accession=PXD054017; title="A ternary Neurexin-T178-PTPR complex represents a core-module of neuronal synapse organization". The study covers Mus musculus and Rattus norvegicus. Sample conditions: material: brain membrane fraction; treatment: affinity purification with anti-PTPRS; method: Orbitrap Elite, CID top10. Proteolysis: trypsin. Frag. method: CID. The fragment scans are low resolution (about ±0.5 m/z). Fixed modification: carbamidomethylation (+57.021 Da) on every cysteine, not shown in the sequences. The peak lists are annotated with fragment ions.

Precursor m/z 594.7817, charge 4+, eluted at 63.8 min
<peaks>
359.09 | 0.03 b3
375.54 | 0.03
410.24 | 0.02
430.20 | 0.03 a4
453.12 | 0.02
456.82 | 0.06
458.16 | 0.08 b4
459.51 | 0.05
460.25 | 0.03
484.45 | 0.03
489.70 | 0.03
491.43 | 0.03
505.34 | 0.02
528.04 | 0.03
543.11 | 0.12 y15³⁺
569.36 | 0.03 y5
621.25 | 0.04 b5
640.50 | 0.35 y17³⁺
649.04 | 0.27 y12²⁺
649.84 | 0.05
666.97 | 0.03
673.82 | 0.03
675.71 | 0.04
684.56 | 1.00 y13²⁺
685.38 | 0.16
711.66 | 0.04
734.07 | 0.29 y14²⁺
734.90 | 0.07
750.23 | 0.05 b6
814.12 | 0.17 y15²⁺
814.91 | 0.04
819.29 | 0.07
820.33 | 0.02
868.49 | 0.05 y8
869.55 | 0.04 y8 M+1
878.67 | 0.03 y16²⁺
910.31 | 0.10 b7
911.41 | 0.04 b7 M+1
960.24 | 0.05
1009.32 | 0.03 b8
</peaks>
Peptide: DENVYECVAQNSVGEITIHAK - 0.99
PTMs: only the fixed ones
Chemical formula: C100H158N28O37S
Calculated monoisotopic mass: 2375.1063 Da
Mass error: -3.6 ppm
Cleavages seen: 9 of 20
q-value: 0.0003
From protein: Receptor-type tyrosine-protein phosphatase S (Ptprs, B0V2N1)
Location: 101-121
Taxon: Mus musculus
Order not shown by the fragments: D1-N3, Q10-V13, G14-I16, T17-K21